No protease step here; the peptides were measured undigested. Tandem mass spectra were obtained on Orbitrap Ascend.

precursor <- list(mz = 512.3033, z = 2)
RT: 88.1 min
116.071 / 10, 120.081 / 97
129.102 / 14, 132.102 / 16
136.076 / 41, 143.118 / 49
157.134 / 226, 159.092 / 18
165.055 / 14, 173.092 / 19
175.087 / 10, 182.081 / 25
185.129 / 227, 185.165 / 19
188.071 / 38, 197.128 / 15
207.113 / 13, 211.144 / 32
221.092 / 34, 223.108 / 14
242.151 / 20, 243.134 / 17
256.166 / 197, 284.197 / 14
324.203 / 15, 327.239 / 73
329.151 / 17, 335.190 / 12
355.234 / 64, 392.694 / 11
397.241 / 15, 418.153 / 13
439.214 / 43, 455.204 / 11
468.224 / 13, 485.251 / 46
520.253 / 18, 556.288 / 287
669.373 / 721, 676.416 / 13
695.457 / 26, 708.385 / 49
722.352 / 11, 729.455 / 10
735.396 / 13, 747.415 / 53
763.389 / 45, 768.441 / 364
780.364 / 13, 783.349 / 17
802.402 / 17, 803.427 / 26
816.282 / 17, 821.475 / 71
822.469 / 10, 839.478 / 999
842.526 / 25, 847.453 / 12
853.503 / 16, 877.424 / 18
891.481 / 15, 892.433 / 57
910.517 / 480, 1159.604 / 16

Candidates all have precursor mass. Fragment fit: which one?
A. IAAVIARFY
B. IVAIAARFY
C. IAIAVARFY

A, sequence IAAVIARFY. Match counts for b and y ions: 14 for A, 8 for B and 9 for C.

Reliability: 99%
Labelled peaks:
* 120.08 = imm(F)
* 136.08 = imm(Y)
* 157.13 = a2+
* 182.08 = y1+
* 185.13 = b2+
* 242.15 = int. AAV
* 256.17 = b3+
* 284.20 = int. AVI
* 327.24 = a4+
* 329.15 = y2+
* 335.19 = y5++
* 355.23 = b4+
* 468.22 = y3-NH3+
* 485.25 = y3+
* 556.29 = y4+
* 669.37 = y5+
* 695.46 = b7+
* 768.44 = y6+
* 839.48 = y7+
* 842.53 = b8+
* 910.52 = y8+